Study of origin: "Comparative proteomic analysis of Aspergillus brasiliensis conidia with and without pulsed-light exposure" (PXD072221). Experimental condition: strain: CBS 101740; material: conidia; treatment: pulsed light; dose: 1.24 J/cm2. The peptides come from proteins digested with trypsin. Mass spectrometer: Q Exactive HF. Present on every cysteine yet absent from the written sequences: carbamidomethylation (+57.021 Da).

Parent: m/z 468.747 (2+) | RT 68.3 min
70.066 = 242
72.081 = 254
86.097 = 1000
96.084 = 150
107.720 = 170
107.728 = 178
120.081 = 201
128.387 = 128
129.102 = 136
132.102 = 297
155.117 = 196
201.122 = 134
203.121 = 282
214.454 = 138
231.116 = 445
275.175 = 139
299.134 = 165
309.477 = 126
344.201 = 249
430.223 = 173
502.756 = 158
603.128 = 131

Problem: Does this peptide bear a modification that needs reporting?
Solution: No modifications to list.

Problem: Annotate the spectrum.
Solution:
86.097: imm L/I
231.116: b2
132.102: y1
203.121: a2
72.081: imm V
344.201: b3
70.066: imm P
430.223: y4
299.134: internal PSN

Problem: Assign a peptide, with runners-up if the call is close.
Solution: VMLYPSNI, probable, 95%

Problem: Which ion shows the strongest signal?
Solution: The annotation at m/z 86.097 is imm L/I, which stands for the immonium ion of leucine or isoleucine.

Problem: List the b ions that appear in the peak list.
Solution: b2 and b3.